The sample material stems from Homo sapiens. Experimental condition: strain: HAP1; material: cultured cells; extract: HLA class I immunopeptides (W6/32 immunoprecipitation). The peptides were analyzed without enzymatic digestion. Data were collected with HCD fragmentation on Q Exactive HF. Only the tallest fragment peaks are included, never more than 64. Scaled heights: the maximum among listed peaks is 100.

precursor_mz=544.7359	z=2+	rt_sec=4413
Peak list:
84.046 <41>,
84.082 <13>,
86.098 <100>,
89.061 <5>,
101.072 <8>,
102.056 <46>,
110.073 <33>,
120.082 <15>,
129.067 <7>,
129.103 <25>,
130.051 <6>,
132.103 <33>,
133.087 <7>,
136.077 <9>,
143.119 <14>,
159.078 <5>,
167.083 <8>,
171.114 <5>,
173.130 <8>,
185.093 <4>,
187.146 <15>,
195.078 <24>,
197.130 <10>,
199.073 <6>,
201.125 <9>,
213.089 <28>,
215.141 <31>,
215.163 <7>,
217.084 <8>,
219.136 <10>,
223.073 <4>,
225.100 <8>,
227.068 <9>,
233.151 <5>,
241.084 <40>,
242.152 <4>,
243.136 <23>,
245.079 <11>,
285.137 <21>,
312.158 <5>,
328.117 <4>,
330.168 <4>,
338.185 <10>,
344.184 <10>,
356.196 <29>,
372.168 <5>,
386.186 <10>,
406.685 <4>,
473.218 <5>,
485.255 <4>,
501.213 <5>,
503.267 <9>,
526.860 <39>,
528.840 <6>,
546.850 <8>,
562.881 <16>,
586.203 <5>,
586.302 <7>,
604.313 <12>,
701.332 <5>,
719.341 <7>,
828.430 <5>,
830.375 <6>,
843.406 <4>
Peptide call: [-17.0265]-QEEDTFHSL, probability 0.99
Molecular formula: C47H65N11O19
Error: +10.5 ppm
Matched intensity: 62%
Bond coverage: 7 of 8
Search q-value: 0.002
Source protein: Calcineurin-binding protein cabin-1 (CABIN1, Q9Y6J0)
Position in protein: 857-865
Species: Homo sapiens
Measured neutral mass: 1087.457 Da
Annotated peaks:
- 132.10: y(1)
- 219.14: y(2)
- 356.20: y(3)
- 503.27: y(4)
- 604.31: y(5)
- 719.34: y(6)
- 241.08: b(2)
- 586.20: b(5)
- 201.13: y(2)-H2O
- 338.19: y(3)-H2O
- 485.26: y(4)-H2O
- 586.30: y(5)-H2O
- 701.33: y(6)-H2O
- 830.38: y(7)-H2O
- 223.07: b(2)-H2O
- 84.05: a(1)
- 213.09: a(2)
- 199.07: internal DT-H2O
- 217.08: internal DT
- 225.10: internal HS
- 227.07: internal ED-H2O
- 245.08: internal ED
- 285.14: internal FH
- 372.17: internal FHS
- 386.19: internal TFH
- 473.22: internal TFHS
- 501.21: internal DTFH
- 86.10: imm L/I
- 101.07: imm Q
- 102.06: imm E
- 110.07: imm H
- 120.08: imm F